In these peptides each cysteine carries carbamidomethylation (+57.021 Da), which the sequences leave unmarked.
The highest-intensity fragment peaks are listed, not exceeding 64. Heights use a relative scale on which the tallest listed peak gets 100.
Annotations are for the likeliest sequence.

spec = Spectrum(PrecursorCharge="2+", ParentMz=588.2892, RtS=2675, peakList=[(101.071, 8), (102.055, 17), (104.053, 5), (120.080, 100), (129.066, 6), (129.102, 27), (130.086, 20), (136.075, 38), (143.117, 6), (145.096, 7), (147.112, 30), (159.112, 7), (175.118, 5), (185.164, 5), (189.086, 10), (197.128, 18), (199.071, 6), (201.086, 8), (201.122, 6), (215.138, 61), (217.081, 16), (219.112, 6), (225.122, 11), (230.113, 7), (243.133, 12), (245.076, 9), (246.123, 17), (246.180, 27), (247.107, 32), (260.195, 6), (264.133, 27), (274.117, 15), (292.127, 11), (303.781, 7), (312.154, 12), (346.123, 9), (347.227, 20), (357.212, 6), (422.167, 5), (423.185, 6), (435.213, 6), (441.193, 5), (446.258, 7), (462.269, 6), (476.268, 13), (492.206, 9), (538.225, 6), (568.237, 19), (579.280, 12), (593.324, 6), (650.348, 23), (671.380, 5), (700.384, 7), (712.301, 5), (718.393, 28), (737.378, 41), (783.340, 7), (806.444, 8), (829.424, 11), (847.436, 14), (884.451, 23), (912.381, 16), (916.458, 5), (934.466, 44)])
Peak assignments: y1 = 147.112, y2 = 246.180, y4 = 446.258, y5 = 593.324, y6 = 650.348, y7 = 737.378, y8 = 884.451, b2 = 292.127, y1-H2O = 129.102, y1-NH3 = 130.086, y3-H2O = 357.212, b2-H2O = 274.117, b3-NH3 = 422.167, b6-H2O = 712.301, b7-H2O = 783.340, b8-H2O = 912.381, a1 = 101.071, a2 = 264.133, precursor-H2O++ = 579.280, internal-AE = 201.086, internal-FA = 219.112, Imm-E = 102.055, Imm-F = 120.080, Imm-Y = 136.075
ID: QYFSGFAEVK
Assignment confidence: confident
PTMs: none
Molecular formula: C56H78N12O16
Order not fixed by the main ion series: Q1-Y2, A7-E8

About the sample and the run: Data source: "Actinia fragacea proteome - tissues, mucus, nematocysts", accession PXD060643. The sample material stems from Actinia fragacea. For digestion, trypsin was used. Acquisition details: instrument Q Exactive HF, fragmentation HCD.